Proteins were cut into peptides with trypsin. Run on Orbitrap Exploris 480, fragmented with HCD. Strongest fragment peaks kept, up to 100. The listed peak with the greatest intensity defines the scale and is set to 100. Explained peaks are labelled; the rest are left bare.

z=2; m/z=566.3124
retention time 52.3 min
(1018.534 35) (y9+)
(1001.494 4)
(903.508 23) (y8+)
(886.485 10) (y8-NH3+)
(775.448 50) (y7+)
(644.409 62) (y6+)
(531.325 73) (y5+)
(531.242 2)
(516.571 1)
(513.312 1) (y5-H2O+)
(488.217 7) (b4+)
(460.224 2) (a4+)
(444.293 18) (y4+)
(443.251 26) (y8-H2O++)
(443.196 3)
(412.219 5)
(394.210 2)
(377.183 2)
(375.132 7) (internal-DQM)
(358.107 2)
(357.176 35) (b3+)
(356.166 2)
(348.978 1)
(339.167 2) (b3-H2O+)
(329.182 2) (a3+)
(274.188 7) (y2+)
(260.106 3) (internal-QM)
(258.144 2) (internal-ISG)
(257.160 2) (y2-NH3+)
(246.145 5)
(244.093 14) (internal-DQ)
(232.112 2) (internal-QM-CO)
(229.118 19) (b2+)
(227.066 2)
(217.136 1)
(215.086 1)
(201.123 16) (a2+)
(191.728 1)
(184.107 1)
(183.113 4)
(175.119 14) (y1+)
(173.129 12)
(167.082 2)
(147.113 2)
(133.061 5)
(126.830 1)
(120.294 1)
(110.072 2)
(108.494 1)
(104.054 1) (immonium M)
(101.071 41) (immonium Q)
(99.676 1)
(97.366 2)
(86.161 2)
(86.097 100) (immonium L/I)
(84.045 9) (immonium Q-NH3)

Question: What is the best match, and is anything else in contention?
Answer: {"IDQMISGIVR": "99%"}

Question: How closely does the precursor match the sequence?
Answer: Calculated m/z: 566.3132; error: -1.4 ppm.

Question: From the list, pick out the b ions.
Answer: b2, b3 and b4.

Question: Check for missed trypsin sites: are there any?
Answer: None present.

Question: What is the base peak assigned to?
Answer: It is immonium L/I at m/z 86.097: the immonium ion of leucine or isoleucine.